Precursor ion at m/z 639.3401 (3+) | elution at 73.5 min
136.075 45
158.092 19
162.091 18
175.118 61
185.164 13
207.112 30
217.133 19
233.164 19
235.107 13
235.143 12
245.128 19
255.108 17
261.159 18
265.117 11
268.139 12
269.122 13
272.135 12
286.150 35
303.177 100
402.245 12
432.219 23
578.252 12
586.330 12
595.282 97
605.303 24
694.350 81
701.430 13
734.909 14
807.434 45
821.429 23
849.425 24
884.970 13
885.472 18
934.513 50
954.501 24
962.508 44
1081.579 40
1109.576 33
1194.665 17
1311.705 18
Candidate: FSVDRPFLFLVYEQR
Match probability: 99%
PTMs: none; Error: -0.4 ppm; Share of listed intensity explained: 85%; Bond coverage: 11 of 14; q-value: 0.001
Interpreted peaks:
ion	m/z
Imm-Y	136.075
y1-NH3	158.092
y1	175.118
a2	207.112
int. PF-CO	217.133
int. FL-CO	233.164
b2	235.107
int. PF	245.128
int. FL	261.159
int. DR	272.135
y2-NH3	286.150
y2	303.177
y3	432.219
y4-NH3	578.252
y4	595.282
b5	605.303
y5	694.350
y6	807.434
a7	821.429
b7	849.425
y14^2+	884.970
y14^2+ M+1	885.472
a8	934.513
y7	954.501
b8	962.508
a9	1081.579
b9	1109.576
y10	1311.705

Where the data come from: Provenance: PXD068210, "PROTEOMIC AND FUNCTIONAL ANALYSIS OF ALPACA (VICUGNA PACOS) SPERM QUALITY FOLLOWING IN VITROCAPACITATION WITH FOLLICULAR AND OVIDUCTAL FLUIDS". The biological material was derived from Vicugna pacos. Conditions of this sample: material: follicular fluid; time: preovulatory (7-9 mm follicles). The protein sample was treated with trypsin for digestion. Spectra were recorded on Q Exactive using HCD fragmentation.